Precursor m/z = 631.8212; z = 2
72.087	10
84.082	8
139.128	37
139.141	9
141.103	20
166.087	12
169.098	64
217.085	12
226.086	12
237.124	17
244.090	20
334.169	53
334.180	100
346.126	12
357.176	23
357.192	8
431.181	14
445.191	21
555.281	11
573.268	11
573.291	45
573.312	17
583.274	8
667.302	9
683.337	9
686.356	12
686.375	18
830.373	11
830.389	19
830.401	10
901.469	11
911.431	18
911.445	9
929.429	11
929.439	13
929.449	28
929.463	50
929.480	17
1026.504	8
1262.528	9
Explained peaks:
166.087,y1
237.124,y2
334.180,y3
244.090,b2
357.176,b3
830.389,b7
929.463,b8
1026.504,b9
226.086,b2-H2O
555.281,b5-NH3
683.337,b6-H2O
911.445,b8-H2O
901.469,a8
346.126,int(SEE)
445.191,int(SEEV)
84.082,Imm-K-NH3
Best match: NEIKSEEVPAF
Confidence: 0.99
Formula: C56H87N13O20; Theoretical neutral mass: 1261.6190 Da; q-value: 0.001; Protein: ATP-dependent RNA helicase A (DHX9, Q08211); Residues: 73-83; Observed mass: 1261.628 Da; Order not shown by the fragments: N1-E2, K4-E7

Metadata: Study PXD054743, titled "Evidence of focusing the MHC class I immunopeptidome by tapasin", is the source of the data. The sample was prepared from Homo sapiens. Sample details: strain: LCL 721.220; material: B-lymphoblast cell line; genotype: HLA-B*44:05 with tapasin; extract: MHC class I immunoaffinity purified peptides, acid eluted; fraction: 6. These peptides were analyzed without prior protease digestion. Analysis was carried out on TripleTOF 5600.